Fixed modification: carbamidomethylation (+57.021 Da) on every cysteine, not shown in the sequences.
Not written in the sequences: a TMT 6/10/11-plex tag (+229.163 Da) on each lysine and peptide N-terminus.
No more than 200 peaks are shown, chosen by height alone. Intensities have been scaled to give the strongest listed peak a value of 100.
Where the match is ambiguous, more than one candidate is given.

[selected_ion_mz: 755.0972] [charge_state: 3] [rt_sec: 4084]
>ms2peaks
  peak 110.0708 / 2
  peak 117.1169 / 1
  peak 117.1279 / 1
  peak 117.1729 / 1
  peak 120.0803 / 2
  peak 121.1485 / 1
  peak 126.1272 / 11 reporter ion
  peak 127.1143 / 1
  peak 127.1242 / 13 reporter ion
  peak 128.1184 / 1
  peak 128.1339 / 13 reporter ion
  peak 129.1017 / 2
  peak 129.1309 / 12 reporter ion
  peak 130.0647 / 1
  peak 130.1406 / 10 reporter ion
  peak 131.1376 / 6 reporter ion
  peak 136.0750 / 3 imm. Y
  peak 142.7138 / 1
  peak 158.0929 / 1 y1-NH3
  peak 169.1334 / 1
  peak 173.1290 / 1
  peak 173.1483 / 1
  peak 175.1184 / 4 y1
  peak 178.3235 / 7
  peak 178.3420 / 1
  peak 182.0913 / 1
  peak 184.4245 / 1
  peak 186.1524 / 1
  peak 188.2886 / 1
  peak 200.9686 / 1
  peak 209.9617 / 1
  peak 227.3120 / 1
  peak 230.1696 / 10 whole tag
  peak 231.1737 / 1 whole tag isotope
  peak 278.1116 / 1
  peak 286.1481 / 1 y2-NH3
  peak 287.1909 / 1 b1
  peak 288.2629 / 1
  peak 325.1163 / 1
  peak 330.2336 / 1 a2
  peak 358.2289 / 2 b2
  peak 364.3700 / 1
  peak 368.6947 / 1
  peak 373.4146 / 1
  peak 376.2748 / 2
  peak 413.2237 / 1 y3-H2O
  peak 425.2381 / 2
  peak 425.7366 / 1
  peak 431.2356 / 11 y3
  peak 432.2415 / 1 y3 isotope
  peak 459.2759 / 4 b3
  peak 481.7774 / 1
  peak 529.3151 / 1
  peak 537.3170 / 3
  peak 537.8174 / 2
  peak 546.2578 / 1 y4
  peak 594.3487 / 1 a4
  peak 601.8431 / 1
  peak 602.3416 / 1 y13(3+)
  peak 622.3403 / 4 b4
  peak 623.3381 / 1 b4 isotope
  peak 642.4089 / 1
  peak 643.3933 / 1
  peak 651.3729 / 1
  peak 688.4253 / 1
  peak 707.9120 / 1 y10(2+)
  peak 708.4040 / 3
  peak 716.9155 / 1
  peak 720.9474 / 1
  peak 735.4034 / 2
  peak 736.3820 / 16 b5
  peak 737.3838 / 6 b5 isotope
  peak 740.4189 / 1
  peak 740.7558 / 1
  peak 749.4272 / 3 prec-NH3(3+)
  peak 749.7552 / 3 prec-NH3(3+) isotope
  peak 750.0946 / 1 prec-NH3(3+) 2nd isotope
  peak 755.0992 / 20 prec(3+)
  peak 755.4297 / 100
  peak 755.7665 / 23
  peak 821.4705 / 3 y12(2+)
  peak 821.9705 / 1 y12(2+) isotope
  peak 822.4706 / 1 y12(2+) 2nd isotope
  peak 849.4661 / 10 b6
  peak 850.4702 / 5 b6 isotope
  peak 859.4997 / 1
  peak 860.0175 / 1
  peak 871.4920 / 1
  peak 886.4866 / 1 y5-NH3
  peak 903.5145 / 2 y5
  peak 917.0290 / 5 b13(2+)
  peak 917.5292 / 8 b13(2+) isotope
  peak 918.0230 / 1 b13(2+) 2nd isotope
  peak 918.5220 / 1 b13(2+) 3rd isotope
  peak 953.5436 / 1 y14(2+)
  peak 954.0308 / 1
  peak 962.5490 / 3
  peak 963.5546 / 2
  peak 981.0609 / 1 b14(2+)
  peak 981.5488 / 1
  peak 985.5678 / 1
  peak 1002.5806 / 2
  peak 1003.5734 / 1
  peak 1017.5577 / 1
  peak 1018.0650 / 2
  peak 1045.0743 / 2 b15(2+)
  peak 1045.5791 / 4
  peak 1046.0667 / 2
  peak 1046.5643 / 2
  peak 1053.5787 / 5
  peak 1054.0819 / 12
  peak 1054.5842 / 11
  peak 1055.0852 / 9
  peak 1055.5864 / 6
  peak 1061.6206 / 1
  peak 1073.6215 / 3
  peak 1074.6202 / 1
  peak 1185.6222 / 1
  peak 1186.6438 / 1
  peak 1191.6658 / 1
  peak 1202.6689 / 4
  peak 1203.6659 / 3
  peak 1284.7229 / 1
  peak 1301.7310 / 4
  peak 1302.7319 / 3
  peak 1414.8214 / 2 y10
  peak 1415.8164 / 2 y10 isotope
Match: GATYNIVVEALKDQQR
Conf.: likely, 75%
Alternatives: none

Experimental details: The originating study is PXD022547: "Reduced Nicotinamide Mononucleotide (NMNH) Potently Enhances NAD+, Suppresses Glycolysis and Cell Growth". The origin of the sample is Homo sapiens. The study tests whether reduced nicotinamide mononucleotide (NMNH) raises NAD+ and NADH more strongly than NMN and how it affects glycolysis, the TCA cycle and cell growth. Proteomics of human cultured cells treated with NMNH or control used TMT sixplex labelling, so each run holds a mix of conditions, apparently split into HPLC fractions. Experimental condition: material: cultured cells. Enzyme: trypsin. Instrument: Orbitrap Fusion Lumos (fragmentation by HCD).